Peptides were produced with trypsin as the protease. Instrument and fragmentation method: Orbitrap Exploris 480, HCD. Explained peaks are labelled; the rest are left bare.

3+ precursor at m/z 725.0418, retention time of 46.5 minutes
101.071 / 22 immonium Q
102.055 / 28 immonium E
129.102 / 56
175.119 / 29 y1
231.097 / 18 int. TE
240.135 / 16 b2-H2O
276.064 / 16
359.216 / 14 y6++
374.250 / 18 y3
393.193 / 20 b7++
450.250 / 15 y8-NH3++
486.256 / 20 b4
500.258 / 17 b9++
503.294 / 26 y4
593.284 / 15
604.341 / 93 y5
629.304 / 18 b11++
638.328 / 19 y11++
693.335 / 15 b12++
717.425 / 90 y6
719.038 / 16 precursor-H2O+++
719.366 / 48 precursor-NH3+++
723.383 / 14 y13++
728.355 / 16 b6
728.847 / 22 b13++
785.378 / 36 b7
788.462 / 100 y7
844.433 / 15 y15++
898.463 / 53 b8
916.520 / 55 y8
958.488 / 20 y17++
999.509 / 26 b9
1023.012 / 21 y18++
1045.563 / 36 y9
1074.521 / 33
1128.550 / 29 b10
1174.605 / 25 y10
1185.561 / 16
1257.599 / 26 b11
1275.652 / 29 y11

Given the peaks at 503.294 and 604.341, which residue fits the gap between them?
The difference is 101.047, which corresponds to threonine (T), residue mass 101.048.

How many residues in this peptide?
19 residues in total.

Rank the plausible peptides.
KEEVNQGLTEEQALTEAKR - high

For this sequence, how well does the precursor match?
Calculated m/z: 725.0414; error: +0.6 ppm.

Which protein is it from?
Glutamate synthase [NADPH] small chain (gltD, A0A6N2WMY6, Bacteroides intestinalis), residues 329 to 347; the same sequence is also encoded elsewhere (other genes: 7).